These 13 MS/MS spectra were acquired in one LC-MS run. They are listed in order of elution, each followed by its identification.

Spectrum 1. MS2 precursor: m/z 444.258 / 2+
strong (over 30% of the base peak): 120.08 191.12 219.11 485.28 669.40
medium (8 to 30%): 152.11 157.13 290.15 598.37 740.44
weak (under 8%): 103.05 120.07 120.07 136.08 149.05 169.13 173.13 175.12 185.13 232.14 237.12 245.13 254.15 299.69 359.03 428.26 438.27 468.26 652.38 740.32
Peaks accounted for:
| m/z | ion |
|---|---|
| 175.12 | y1 +R |
| 232.14 | y2 +G |
| 428.26 | y3 +K(cr) |
| 485.28 | y4 +G |
| 598.37 | y5 +L |
| 299.69 | y5++ |
| 669.40 | y6 +A |
| 740.44 | y7 +A |
| 219.11 | b2 +FA |
| 290.15 | b3 +A |
| 468.26 | y4-NH3 |
| 652.38 | y6-NH3 |
| 191.12 | a2 |
| 157.13 | AL-CO internal |
| 185.13 | AL internal |
| 254.15 | GK(cr) internal |
| 438.27 | ALGK(cr) internal |
| 120.08 | imm F |
Peptide: FAALGK(cr)GR [very strong, 99%]
Theoretical neutral mass: 886.5025 Da; Share of listed intensity explained: 92%; Neutral mass: 886.501 Da

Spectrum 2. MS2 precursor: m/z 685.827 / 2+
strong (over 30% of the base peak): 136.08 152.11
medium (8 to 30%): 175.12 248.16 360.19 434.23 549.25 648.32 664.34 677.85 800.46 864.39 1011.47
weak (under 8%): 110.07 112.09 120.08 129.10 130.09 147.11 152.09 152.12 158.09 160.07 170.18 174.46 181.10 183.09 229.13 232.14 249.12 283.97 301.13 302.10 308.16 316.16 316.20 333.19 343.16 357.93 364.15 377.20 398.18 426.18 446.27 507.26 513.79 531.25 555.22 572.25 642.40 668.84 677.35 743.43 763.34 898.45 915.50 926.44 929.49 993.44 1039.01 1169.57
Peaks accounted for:
| m/z | ion |
|---|---|
| 175.12 | y1 +R |
| 232.14 | y2 +G |
| 360.19 | y3 +Q |
| 1011.47 | b8 |
| 158.09 | y1-NH3 |
| 864.39 | b7-H2O |
| 993.44 | b8-H2O |
| 112.09 | imm R-NH3 |
Peptide: KPNAC(cam)K(cr)DEQGR [strong, 85%]; else another sequence or form [very weak, 15%]
Theoretical neutral mass: 1369.6408 Da; Share of listed intensity explained: 19%; Neutral mass: 1369.639 Da

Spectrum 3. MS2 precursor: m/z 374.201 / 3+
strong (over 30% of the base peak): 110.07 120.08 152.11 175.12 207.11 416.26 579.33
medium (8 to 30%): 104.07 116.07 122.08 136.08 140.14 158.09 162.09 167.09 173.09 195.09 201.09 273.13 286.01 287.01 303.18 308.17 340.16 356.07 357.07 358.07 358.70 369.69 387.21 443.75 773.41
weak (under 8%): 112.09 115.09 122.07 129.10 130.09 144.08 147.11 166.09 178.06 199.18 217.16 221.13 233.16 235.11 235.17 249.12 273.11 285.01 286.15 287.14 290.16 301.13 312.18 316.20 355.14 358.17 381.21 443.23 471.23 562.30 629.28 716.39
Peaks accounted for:
| m/z | ion |
|---|---|
| 175.12 | y1 +R |
| 303.18 | y3 +GA |
| 416.26 | y4 +L |
| 579.33 | y5 +Y |
| 716.39 | y6 +H |
| 358.70 | y6++ |
| 773.41 | y7 +G |
| 387.21 | y7++ |
| 443.75 | y8++ +L |
| 235.11 | b2 +SF |
| 158.09 | y1-NH3 |
| 286.15 | y3-NH3 |
| 562.30 | y5-NH3 |
| 207.11 | a2 |
| 167.09 | GH-CO internal |
| 195.09 | GH internal |
| 273.13 | HY-CO internal |
| 301.13 | HY internal |
| 308.17 | LGH internal |
| 471.23 | LGHY internal |
| 110.07 | imm H |
| 112.09 | imm R-NH3 |
| 120.08 | imm F |
| 136.08 | imm Y |
Peptide: SFLGHYLGAR [very strong, 99%]
Theoretical neutral mass: 1119.5825 Da; Share of listed intensity explained: 65%; Neutral mass: 1119.581 Da

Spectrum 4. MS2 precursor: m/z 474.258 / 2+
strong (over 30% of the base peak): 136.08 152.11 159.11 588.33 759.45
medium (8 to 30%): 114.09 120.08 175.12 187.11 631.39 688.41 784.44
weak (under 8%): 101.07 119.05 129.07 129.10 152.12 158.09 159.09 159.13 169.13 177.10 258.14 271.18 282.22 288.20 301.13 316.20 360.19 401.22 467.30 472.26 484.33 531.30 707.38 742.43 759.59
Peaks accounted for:
| m/z | ion |
|---|---|
| 175.12 | y1 +R |
| 288.20 | y2 +I |
| 531.30 | y4 +GW |
| 588.33 | y5 +G |
| 784.44 | y6 +K(cr) |
| 360.19 | b2 +YK(cr) |
| 158.09 | y1-NH3 |
| 271.18 | y2-NH3 |
| 301.13 | GGW internal |
| 136.08 | imm Y |
| 159.09 | imm W |
Peptide: YK(cr)GGWIR [very strong, 99%]
Theoretical neutral mass: 946.5025 Da; Share of listed intensity explained: 28%; Neutral mass: 946.501 Da

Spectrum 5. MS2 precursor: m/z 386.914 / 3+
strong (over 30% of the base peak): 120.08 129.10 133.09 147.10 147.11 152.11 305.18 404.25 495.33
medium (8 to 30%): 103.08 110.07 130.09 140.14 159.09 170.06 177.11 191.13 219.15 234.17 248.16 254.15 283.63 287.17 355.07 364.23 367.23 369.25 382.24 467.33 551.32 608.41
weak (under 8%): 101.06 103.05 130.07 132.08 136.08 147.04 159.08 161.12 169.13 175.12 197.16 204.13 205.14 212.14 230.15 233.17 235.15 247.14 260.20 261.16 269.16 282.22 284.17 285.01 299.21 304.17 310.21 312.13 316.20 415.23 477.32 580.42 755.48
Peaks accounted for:
| m/z | ion |
|---|---|
| 147.11 | y1 +K |
| 248.16 | y2 +T |
| 305.18 | y3 +G |
| 404.25 | y4 +V |
| 551.32 | y5 +F |
| 254.15 | b2 +K(cr)G |
| 382.24 | b3 +K |
| 495.33 | b4 +I |
| 608.41 | b5 +L |
| 755.48 | b6 +F |
| 129.10 | y1-H2O |
| 130.09 | y1-NH3 |
| 230.15 | y2-H2O |
| 287.17 | y3-H2O |
| 364.23 | b3-H2O |
| 477.32 | b4-H2O |
| 169.13 | a1 |
| 467.33 | a4 |
| 580.42 | a5 |
| 159.08 | GT internal |
| 219.15 | FV-CO internal |
| 233.17 | LF-CO internal |
| 247.14 | FV internal |
| 261.16 | LF internal |
| 299.21 | GKI internal |
| 304.17 | FVG internal |
| 120.08 | imm F |
Peptide: K(cr)GKILFVGTK [strong, 90%]; else KGK(cr)ILFVGTK [very weak, 5%]
Positional isomers that this scan does not fully resolve.
Theoretical neutral mass: 1157.7172 Da; Share of listed intensity explained: 56%; Neutral mass: 1157.720 Da

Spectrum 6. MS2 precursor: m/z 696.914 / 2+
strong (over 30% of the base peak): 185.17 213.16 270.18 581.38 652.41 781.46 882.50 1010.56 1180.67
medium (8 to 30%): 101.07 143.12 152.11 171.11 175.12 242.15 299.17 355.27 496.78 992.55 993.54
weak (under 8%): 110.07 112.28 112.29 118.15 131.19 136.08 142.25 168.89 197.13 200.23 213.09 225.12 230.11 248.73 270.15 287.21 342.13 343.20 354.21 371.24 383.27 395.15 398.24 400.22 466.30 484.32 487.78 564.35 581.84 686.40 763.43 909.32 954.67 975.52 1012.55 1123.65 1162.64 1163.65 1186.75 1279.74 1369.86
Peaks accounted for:
| m/z | ion |
|---|---|
| 175.12 | y1 +R |
| 371.24 | y2 +K(cr) |
| 484.32 | y3 +L |
| 581.38 | y4 +P |
| 652.41 | y5 +A |
| 781.46 | y6 +E |
| 882.50 | y7 +T |
| 1010.56 | y8 +Q |
| 1123.65 | y9 +L |
| 1180.67 | y10 +G |
| 1279.74 | y11 +V |
| 213.16 | b2 +IV |
| 270.18 | b3 +G |
| 383.27 | b4 +L |
| 354.21 | y2-NH3 |
| 564.35 | y4-NH3 |
| 992.55 | y8-H2O |
| 993.54 | y8-NH3 |
| 496.78 | y8-H2O++ |
| 1163.65 | y10-NH3 |
| 581.84 | y10-H2O++ |
| 185.17 | a2 |
| 355.27 | a4 |
| 143.12 | GL-CO internal |
| 171.11 | GL internal |
| 230.11 | QT internal |
| 242.15 | LQ internal |
| 299.17 | GLQ internal |
| 343.20 | LQT internal |
| 398.24 | VGLQ internal |
| 400.22 | GLQT internal |
| 101.07 | imm Q |
Peptide: IVGLQTEAPLK(cr)R [very strong, 99%]
Theoretical neutral mass: 1391.8136 Da; Share of listed intensity explained: 91%; Neutral mass: 1391.813 Da

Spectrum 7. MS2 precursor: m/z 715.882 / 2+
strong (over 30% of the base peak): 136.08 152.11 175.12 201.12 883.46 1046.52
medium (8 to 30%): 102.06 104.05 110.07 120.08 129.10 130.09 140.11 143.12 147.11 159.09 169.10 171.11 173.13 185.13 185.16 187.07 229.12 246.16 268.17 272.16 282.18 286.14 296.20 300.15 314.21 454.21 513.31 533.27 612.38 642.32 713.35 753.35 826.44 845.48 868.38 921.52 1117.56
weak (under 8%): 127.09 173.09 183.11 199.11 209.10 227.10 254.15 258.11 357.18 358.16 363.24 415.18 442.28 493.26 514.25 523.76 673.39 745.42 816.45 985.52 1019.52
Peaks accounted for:
| m/z | ion |
|---|---|
| 175.12 | y1 +R |
| 514.25 | y4 +AMH |
| 642.32 | y5 +Q |
| 713.35 | y6 +A |
| 357.18 | y6++ |
| 826.44 | y7 +I |
| 883.46 | y8 +G |
| 1046.52 | y9 +Y |
| 523.76 | y9++ |
| 1117.56 | y10 +A |
| 201.12 | b2 +LS |
| 314.21 | b3 +I |
| 183.11 | b2-H2O |
| 296.20 | b3-H2O |
| 173.13 | a2 |
| 254.15 | SIA-H2O internal |
| 272.16 | SIA internal |
| 104.05 | imm M |
| 110.07 | imm H |
| 136.08 | imm Y |
Peptide: LSIAYGIAQAMHR [very strong, 99%]
Theoretical neutral mass: 1429.7500 Da; Share of listed intensity explained: 41%; Neutral mass: 1429.749 Da

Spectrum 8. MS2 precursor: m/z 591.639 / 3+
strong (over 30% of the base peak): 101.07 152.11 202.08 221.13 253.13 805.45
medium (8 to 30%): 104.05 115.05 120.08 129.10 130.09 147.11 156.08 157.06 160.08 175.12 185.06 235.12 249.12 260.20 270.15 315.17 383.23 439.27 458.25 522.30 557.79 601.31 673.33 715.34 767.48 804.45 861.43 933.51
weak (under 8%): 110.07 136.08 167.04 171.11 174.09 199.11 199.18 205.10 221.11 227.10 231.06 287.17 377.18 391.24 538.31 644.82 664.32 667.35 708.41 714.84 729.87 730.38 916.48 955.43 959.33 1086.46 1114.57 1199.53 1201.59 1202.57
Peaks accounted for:
| m/z | ion |
|---|---|
| 147.11 | y1 +K |
| 260.20 | y2 +L |
| 391.24 | y3 +M |
| 538.31 | y4 +F |
| 667.35 | y5 +E |
| 861.43 | y7 +GH |
| 1114.57 | y9 +GK(cr) |
| 557.79 | y9++ |
| 1201.59 | y10 +S |
| 601.31 | y10++ |
| 644.82 | y11++ +S |
| 673.33 | y12++ +G |
| 729.87 | y13++ +L |
| 202.08 | b2 +SN |
| 315.17 | b3 +L |
| 129.10 | y1-H2O |
| 130.09 | y1-NH3 |
| 664.32 | y12-H2O++ |
| 185.06 | b2-NH3 |
| 174.09 | a2 |
| 287.17 | a3 |
| 171.11 | LG internal |
| 104.05 | imm M |
| 110.07 | imm H |
| 120.08 | imm F |
| 730.38 | y13++ isotope |
Peptide: SNLLGSSGK(cr)GHEFMLK [very strong, 99%]
Theoretical neutral mass: 1771.8927 Da; Share of listed intensity explained: 44%; Neutral mass: 1771.895 Da

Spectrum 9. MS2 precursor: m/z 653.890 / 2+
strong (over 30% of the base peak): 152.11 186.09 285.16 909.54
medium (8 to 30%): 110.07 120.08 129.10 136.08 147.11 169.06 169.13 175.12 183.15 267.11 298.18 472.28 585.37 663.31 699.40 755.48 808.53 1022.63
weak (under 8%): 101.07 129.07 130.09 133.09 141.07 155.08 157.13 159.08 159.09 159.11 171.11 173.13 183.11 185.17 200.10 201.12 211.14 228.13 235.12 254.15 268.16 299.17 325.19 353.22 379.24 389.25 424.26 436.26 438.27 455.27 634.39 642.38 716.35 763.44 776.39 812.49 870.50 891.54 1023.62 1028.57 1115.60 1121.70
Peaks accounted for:
| m/z | ion |
|---|---|
| 147.11 | y1 +K |
| 472.28 | y3 +K(cr)E |
| 642.38 | y5 +GL |
| 699.40 | y6 +G |
| 812.49 | y7 +I |
| 909.54 | y8 +P |
| 455.27 | y8++ |
| 1022.63 | y9 +L |
| 1121.70 | y10 +V |
| 186.09 | b2 +GQ |
| 285.16 | b3 +V |
| 129.10 | y1-H2O |
| 130.09 | y1-NH3 |
| 891.54 | y8-H2O |
| 169.06 | b2-NH3 |
| 171.11 | IG internal |
| 183.15 | LP-CO internal |
| 211.14 | LP internal |
| 228.13 | QV internal |
| 268.16 | PIG internal |
| 325.19 | PIGG internal |
| 424.26 | GGLK(cr) internal |
| 438.27 | QVLP internal |
| 634.39 | PIGGLK(cr) internal |
| 101.07 | imm Q |
Peptide: GQVLPIGGLK(cr)EK [very strong, 99%]
Theoretical neutral mass: 1305.7656 Da; Share of listed intensity explained: 52%; Neutral mass: 1305.765 Da

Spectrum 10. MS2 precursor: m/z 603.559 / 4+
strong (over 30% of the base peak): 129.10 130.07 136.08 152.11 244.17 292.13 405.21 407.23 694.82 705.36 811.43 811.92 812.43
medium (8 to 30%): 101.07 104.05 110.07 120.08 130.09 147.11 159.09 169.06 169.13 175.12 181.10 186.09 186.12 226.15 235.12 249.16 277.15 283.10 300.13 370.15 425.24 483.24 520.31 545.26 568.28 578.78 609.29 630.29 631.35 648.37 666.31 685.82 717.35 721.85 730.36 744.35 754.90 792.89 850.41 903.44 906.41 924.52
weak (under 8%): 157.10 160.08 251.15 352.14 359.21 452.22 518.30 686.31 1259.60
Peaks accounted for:
| m/z | ion |
|---|---|
| 147.11 | y1 +K |
| 244.17 | y2 +P |
| 407.23 | y3 +Y |
| 520.31 | y4 +I |
| 648.37 | y5 +Q |
| 811.43 | y6 +Y |
| 924.52 | y7 +I |
| 754.90 | y12++ |
| 370.15 | b3 +MTH |
| 483.24 | b4 +L |
| 717.35 | b6 +PH |
| 903.44 | b7 +W |
| 452.22 | b7++ |
| 545.26 | b8++ +W |
| 609.29 | b9++ +Q |
| 666.31 | b10++ +N |
| 694.82 | b11++ +G |
| 744.35 | b12++ +V |
| 129.10 | y1-H2O |
| 130.09 | y1-NH3 |
| 226.15 | y2-H2O |
| 352.14 | b3-H2O |
| 686.31 | b11-NH3++ |
| 157.10 | GV internal |
| 235.12 | PH internal |
| 249.16 | IY-CO internal |
| 251.15 | HL internal |
| 277.15 | IY internal |
| 292.13 | YQ internal |
| 300.13 | QNG internal |
| 405.21 | IYQ internal |
| 518.30 | IYQI internal |
| 568.28 | YQIY internal |
| 101.07 | imm Q |
| 104.05 | imm M |
| 110.07 | imm H |
| 136.08 | imm Y |
| 159.09 | imm W |
Peptide: MTHLPHWWQNGVIYQIYPK [very strong, 99%]
Theoretical neutral mass: 2410.2045 Da; Share of listed intensity explained: 64%; Neutral mass: 2410.207 Da

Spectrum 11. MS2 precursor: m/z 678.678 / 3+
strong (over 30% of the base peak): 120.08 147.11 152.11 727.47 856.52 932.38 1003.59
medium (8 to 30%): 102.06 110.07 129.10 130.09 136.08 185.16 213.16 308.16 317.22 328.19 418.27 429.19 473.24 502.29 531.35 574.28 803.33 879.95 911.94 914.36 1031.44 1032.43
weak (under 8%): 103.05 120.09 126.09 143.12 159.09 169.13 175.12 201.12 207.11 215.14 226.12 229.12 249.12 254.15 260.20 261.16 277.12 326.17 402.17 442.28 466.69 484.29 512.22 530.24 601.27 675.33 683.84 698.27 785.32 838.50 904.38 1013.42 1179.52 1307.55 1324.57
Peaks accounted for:
| m/z | ion |
|---|---|
| 147.11 | y1 +K |
| 260.20 | y2 +I |
| 317.22 | y3 +G |
| 418.27 | y4 +T |
| 531.35 | y5 +L |
| 727.47 | y6 +K(cr) |
| 856.52 | y7 +E |
| 1003.59 | y8 +F |
| 502.29 | y8++ |
| 429.19 | b4 |
| 530.24 | b5 +T |
| 601.27 | b6 +A |
| 803.33 | b8 +SD |
| 402.17 | b8++ |
| 932.38 | b9 +E |
| 466.69 | b9++ |
| 1031.44 | b10 +V |
| 1307.55 | b12 +FE |
| 129.10 | y1-H2O |
| 130.09 | y1-NH3 |
| 201.12 | y4-NH3++ |
| 838.50 | y7-H2O |
| 512.22 | b5-H2O |
| 785.32 | b8-H2O |
| 914.36 | b9-H2O |
| 1013.42 | b10-H2O |
| 207.11 | a2 |
| 904.38 | a9 |
| 215.14 | LT internal |
| 229.12 | EV internal |
| 249.12 | FE-CO internal |
| 277.12 | FE internal |
| 308.16 | EK(cr)-H2O internal |
| 326.17 | EK(cr) internal |
| 473.24 | FEK(cr) internal |
| 102.06 | imm E |
| 110.07 | imm H |
| 120.08 | imm F |
| 136.08 | imm Y |
Peptide: YAGHTASDEVFEK(cr)LTGIK [very strong, 99%]
Theoretical neutral mass: 2033.0106 Da; Share of listed intensity explained: 72%; Neutral mass: 2033.012 Da

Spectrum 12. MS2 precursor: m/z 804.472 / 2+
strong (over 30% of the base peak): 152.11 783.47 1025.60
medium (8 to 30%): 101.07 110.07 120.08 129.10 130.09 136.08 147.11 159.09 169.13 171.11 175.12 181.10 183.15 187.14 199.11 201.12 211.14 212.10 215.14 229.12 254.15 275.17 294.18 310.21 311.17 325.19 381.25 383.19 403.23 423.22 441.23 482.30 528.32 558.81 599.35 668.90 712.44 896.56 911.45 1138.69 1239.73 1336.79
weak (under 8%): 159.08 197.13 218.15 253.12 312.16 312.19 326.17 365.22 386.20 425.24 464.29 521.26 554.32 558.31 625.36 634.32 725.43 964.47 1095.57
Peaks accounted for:
| m/z | ion |
|---|---|
| 147.11 | y1 +K |
| 218.15 | y2 +A |
| 275.17 | y3 +G |
| 403.23 | y4 +Q |
| 599.35 | y5 +K(cr) |
| 712.44 | y6 +L |
| 783.47 | y7 +A |
| 896.56 | y8 +L |
| 1025.60 | y9 +E |
| 1138.69 | y10 +I |
| 1239.73 | y11 +T |
| 1336.79 | y12 +P |
| 668.90 | y12++ |
| 159.08 | b2 +AS |
| 129.10 | y1-H2O |
| 130.09 | y1-NH3 |
| 201.12 | y2-NH3 |
| 386.20 | y4-NH3 |
| 254.15 | b3-H2O |
| 381.25 | ALK(cr) internal |
| 441.23 | PTIE internal |
| 554.32 | PTIEL internal |
| 625.36 | PTIELA internal |
| 101.07 | imm Q |
Peptide: ASLPTIELALK(cr)QGAK [very strong, 99%]
Theoretical neutral mass: 1606.9294 Da; Share of listed intensity explained: 41%; Neutral mass: 1606.929 Da

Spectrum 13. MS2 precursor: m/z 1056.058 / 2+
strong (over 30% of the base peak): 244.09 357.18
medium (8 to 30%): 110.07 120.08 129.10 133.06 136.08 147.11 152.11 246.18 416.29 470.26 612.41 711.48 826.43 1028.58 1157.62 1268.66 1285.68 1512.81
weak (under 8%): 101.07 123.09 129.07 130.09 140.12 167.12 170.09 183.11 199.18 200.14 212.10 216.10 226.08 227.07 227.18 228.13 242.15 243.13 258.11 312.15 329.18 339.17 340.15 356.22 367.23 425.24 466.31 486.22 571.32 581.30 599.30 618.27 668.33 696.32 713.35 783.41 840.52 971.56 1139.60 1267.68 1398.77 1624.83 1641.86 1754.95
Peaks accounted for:
| m/z | ion |
|---|---|
| 147.11 | y1 +K |
| 246.18 | y2 +V |
| 416.29 | y4 +GI |
| 612.41 | y5 +K(cr) |
| 711.48 | y6 +V |
| 840.52 | y7 +E |
| 971.56 | y8 +M |
| 1028.58 | y9 +G |
| 1157.62 | y10 +E |
| 1285.68 | y11 +Q |
| 1398.77 | y12 +L |
| 1512.81 | y13 +N |
| 1641.86 | y14 +E |
| 1754.95 | y15 +L |
| 244.09 | b2 +DQ |
| 357.18 | b3 +L |
| 470.26 | b4 +L |
| 599.30 | b5 +E |
| 713.35 | b6 +N |
| 826.43 | b7 +L |
| 129.10 | y1-H2O |
| 130.09 | y1-NH3 |
| 1267.68 | y11-H2O |
| 1268.66 | y11-NH3 |
| 1624.83 | y14-NH3 |
| 226.08 | b2-H2O |
| 227.07 | b2-NH3 |
| 339.17 | b3-H2O |
| 340.15 | b3-NH3 |
| 581.30 | b5-H2O |
| 696.32 | b6-NH3 |
| 216.10 | a2 |
| 329.18 | a3 |
| 199.18 | LL-CO internal |
| 200.14 | NL-CO internal |
| 227.18 | LL internal |
| 228.13 | NL internal |
| 242.15 | QL internal |
| 243.13 | LE internal |
| 258.11 | QE internal |
| 367.23 | K(cr)GI internal |
| 425.24 | EVK(cr) internal |
| 466.31 | VK(cr)GI internal |
| 101.07 | imm Q |
Peptide: DQLLENLQEGMEVK(cr)GIVK [very strong, 99%]
Theoretical neutral mass: 2110.0980 Da; Share of listed intensity explained: 80%; Neutral mass: 2110.101 Da

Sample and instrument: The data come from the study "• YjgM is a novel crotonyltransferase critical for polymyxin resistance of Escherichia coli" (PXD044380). Taxon: Escherichia coli. Recorded for this sample: material: whole-cell protein; genotype: wild type; extract: crotonyl-lysine peptide enrichment. Peptides were generated by digestion with trypsin. MS/MS on Q Exactive, fragmentation by HCD.